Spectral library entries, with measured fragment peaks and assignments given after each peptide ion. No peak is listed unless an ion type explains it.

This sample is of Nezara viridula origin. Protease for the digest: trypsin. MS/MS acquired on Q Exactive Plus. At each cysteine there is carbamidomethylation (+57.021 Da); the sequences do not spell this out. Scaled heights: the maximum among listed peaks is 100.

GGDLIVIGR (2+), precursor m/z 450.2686
72.081 7 V immonium
86.097 94 L/I immonium
87.056 5 a2
88.039 2 D immonium
115.050 7 b2
158.092 7 y1-NH3
175.119 9 y1
185.164 4 int. IV-CO
199.181 7 int. LI-CO
201.123 9 int. DL-CO
213.159 5 int. IV
215.113 5 y2-NH3
227.174 4 int. LI
229.118 4 int. DL
230.077 37 b3
232.140 14 y2
315.165 32 a4
328.197 4 y3-NH3
343.160 29 b4
345.223 24 y3
428.250 8 a5
441.266 4 prec-H2O++
444.292 100 y4
456.246 6 b5
557.376 62 y5
670.461 8 y6
Chance of being right: 0.99

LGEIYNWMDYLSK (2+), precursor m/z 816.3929
129.102 5 y1-H2O
130.086 4 y1-NH3
136.075 12 Y immonium
143.118 6 a2
147.112 6 y1
159.091 4 W immonium
171.112 33 b2
187.071 7 int. GE
215.139 8 int. EI-CO
216.134 4 y2-H2O
234.144 22 y2
243.133 7 int. EI
249.159 6 int. IY-CO
272.159 10 a3
277.154 6 int. IY
278.113 6 int. YN
300.155 100 b3
301.127 2 int. NW
347.228 12 y3
385.243 14 a4
391.196 3 int. IYN
410.138 4 int. MDY
413.238 11 b4
433.153 2 int. WMD
463.218 10 int. GEIY
464.193 3 int. YNW
510.292 21 y4
547.197 3 int. NWMD
548.307 4 a5
576.298 2 b5
625.318 18 y5
673.320 5 b6-NH3
751.338 2 y12-NH3++
756.357 30 y6
807.880 3 prec-NH3++
859.402 3 b7-NH3
942.436 31 y7
1039.458 5 y8-NH3
1056.479 43 y8
1202.520 5 y9-NH3
1219.542 68 y9
1332.623 14 y10
1461.666 2 y11
1518.691 8 y12
Chance of being right: 0.99

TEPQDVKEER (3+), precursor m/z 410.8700
101.072 25 Q immonium
175.120 41 y1
203.103 100 a2
231.098 16 b2
304.162 29 y2
330.689 15 y5++
341.147 30 int. PQD
433.205 11 y3
443.228 24 y7-H2O++
443.723 33 y7-NH3++
452.231 12 y7++
500.757 95 y8++
561.302 9 y4
660.371 9 y5
775.396 55 y6
Chance of being right: 0.99

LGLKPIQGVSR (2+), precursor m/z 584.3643
84.081 12 K-NH3 immonium
86.097 20 L/I immonium
171.113 3 b2
175.119 3 y1
242.186 11 int. LK
284.197 3 b3
299.206 2 int. GLK
339.202 2 int. PIQ
378.721 4 y7++
394.281 1 b4-H2O
412.292 2 b4
418.239 3 y4
434.257 1 y8-NH3++
442.769 13 y8++
499.311 1 y9++
527.822 7 y10++
546.299 4 y5
575.359 2 prec-H2O++
575.853 2 prec-NH3++
659.382 3 y6
738.424 2 y7-H2O
739.407 3 y7-NH3
756.435 100 y7
884.531 5 y8
Chance of being right: 0.99